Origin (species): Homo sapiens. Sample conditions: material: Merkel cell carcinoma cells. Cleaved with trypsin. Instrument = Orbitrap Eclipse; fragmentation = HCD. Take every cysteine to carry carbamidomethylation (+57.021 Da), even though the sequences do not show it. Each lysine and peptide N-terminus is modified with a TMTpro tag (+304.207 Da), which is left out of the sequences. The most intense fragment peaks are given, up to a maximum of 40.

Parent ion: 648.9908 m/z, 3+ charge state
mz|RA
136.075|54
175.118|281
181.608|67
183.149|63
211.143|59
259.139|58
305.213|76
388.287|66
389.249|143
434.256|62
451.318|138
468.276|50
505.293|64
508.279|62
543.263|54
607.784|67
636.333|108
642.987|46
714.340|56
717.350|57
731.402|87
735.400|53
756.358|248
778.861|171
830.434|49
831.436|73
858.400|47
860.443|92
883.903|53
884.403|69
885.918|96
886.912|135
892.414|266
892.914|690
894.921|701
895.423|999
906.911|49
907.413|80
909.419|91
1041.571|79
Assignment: EAMVQAEEAAAEITR, carrying a sodium ion in place of a proton (+21.982 Da) at an undetermined site
Confidence: 90%
Other contenders: nothing close
Taxon: Homo sapiens
Measured neutral mass: 1943.951 Da
Labelled peaks: 175.118 is y1+ +R, 389.249 is y3+ +IT, 731.402 is y7+, 860.443 is y8+ +E, 756.358 is y14++, 434.256 is b1+ +E, 505.293 is b2+ +A, 636.333 is b3+ +M, 735.400 is b4+ +V, 259.139 is y2-NH3+, 642.987 is prec-H2O+++, 305.213 is whole tag